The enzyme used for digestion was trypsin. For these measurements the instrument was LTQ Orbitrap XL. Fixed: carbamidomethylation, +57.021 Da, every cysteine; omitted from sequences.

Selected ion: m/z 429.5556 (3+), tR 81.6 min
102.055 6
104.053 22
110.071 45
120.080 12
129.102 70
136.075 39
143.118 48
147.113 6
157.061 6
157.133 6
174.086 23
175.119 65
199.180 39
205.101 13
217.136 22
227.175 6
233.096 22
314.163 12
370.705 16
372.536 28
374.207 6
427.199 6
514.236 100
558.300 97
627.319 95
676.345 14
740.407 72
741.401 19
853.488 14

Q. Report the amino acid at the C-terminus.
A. Arginine, i.e. R.

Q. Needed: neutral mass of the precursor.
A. 1285.645 Da, calculated as (m/z − 1.00728) × 3.

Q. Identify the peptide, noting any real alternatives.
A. NSTMIIISHDR
Probability correct: 99%

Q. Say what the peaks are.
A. {"imm. M": 104.053, "imm. H": 110.071, "a2": 174.086, "y1": 175.119, "internal II-CO": 199.180, "y3-H2O^2": 205.101, "internal II": 227.175, "internal TM": 233.096, "y5^2": 314.163, "y6^2": 370.705, "y3": 427.199, "y4": 514.236, "y5": 627.319, "y6": 740.407, "y7": 853.488}

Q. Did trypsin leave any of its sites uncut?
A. No missed sites.

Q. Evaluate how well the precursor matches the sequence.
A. The theoretical value, m/z 429.5556, yields a relative error of +0.1 ppm.